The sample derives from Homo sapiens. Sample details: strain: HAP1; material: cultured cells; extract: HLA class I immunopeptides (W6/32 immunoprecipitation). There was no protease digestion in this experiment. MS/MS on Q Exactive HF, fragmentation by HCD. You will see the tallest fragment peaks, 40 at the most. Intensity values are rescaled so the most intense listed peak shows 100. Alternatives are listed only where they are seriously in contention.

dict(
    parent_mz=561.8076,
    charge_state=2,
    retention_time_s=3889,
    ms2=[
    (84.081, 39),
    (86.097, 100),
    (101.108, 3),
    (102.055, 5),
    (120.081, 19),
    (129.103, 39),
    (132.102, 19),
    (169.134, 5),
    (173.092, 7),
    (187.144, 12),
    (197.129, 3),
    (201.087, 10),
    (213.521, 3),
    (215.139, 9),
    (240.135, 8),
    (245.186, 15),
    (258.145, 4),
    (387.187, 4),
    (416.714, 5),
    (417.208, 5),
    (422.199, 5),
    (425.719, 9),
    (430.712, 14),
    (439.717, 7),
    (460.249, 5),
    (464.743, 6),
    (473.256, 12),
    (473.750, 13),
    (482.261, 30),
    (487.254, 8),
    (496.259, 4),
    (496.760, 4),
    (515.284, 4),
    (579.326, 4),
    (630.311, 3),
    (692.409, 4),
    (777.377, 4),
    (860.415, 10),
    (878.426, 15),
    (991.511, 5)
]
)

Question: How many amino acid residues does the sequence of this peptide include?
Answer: Number of residues: 9.

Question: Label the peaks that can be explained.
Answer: 84.081 is imm K-NH3 | 86.097 is imm L/I | 101.108 is a1 | 102.055 is imm E | 120.081 is imm F | 132.102 is y1 | 187.144 is TI-CO internal | 197.129 is TI-H2O internal | 215.139 is TI internal | 240.135 is b2-H2O | 245.186 is y2 | 258.145 is b2 | 387.187 is b3 | 430.712 is b7-H2O++ | 439.717 is b7++ | 487.254 is b8-H2O++ | 496.259 is b8++ | 496.760 is b8++ 13C | 515.284 is b4 | 630.311 is b5 | 777.377 is b6 | 860.415 is b7-H2O | 878.426 is b7 | 991.511 is b8

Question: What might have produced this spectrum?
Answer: KEEKDFTIL (99%)

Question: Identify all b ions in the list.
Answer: b2, b3, b4, b5, b6, b7 and b8.

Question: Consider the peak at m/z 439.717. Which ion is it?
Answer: It is b7++ at m/z 439.717: the first 7 residues (KEEKDFT), charge 2+.